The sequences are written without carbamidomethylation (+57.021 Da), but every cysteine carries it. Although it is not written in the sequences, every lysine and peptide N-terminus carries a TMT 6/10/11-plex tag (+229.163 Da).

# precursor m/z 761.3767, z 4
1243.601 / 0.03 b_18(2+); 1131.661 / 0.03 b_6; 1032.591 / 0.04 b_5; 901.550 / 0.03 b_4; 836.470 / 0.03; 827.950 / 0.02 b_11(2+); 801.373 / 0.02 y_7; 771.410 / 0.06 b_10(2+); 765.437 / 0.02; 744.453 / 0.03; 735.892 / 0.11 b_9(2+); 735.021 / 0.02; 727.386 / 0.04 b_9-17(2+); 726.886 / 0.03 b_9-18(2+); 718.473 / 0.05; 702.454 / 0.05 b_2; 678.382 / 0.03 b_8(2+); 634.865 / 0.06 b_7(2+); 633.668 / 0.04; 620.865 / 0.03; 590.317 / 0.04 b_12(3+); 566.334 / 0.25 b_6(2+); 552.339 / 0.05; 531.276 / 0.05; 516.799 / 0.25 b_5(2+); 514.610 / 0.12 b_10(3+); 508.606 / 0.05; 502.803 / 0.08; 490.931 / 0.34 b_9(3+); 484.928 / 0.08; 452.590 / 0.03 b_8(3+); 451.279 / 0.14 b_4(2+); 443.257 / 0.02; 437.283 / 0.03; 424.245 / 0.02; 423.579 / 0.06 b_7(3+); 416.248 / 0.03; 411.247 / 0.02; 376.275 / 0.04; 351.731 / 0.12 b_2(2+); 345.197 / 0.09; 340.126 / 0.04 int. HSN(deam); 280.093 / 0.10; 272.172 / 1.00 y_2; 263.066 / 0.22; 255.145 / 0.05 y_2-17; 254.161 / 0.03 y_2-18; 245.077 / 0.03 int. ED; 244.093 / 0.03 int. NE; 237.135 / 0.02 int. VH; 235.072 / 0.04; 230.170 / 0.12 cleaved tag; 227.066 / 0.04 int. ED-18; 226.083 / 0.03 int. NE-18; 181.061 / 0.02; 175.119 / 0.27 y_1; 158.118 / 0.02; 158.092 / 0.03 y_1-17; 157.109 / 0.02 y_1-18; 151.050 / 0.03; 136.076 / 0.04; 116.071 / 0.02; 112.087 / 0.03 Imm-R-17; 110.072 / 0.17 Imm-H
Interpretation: KDAQMVHSN(deam)ALNEDTQDELGDPR
Confidence in the match: secure
Chemical formula: C120[13C]8H206N34[15N]2O47S
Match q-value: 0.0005
Species: Mus musculus
Observed mass: 3041.478 Da
Order not fixed by the main ion series: K1-D2, A3-Q4, E13-Q16, D17-E18, L19-D21

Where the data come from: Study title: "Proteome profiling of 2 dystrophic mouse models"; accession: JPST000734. Species: Mus musculus. Proteins were cut into peptides with trypsin. Note that the data were acquired on Q Exactive with HCD fragmentation.